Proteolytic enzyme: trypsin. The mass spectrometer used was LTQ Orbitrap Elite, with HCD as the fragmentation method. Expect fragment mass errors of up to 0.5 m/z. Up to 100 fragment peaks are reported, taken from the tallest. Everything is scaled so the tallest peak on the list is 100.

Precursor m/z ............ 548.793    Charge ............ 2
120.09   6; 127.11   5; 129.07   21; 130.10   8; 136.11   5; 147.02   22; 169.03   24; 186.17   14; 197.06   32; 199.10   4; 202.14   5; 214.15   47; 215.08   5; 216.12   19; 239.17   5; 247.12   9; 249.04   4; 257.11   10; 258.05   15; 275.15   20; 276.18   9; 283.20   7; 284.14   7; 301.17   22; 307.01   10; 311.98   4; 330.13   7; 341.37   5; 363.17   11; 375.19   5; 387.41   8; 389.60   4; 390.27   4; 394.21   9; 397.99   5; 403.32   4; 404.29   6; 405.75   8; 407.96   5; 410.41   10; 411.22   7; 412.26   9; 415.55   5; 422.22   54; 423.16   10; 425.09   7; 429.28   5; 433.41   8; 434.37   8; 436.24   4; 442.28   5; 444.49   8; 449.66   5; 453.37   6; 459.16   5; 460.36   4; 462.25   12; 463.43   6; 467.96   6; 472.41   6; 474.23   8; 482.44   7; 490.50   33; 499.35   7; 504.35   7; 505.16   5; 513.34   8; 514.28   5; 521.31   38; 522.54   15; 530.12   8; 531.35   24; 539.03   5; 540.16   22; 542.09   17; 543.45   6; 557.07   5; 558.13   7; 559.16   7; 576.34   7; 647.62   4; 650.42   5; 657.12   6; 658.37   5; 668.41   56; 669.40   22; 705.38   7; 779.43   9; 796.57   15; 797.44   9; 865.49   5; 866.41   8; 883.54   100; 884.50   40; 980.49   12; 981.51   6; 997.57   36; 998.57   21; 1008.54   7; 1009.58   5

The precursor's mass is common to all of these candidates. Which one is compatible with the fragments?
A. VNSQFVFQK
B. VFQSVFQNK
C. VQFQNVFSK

Option A, VNSQFVFQK. b and y ions matched: 14 for A, 7 for B and 4 for C.

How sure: 99%
Ions assigned: 883.54 -> y7, 668.41 -> y5, 422.22 -> y3, 214.15 -> b2, 884.50 -> y7 M+1, 521.31 -> y4, 997.57 -> y8, 490.50 -> y8-H2O^2, 197.06 -> b2-NH3, 147.02 -> y1, 669.40 -> y5 M+1, 301.17 -> b3, 998.57 -> y8 M+1, 275.15 -> y2, 796.57 -> y6, 186.17 -> a2, 980.49 -> y8-NH3, 257.11 -> y2-H2O, 423.16 -> y3 M+1, 779.43 -> y6-NH3, 412.26 -> b4-NH3, 797.44 -> y6 M+1, 433.41 -> y7-H2O^2, 284.14 -> b3-NH3, 576.34 -> b5, 283.20 -> b3-H2O, 504.35 -> y4-NH3, 404.29 -> y3-H2O, 120.09 -> immonium F, 981.51 -> y8-NH3 M+1, 442.28 -> y7^2, 865.49 -> y7-H2O, 658.37 -> b6-NH3, 429.28 -> b4, 650.42 -> y5-H2O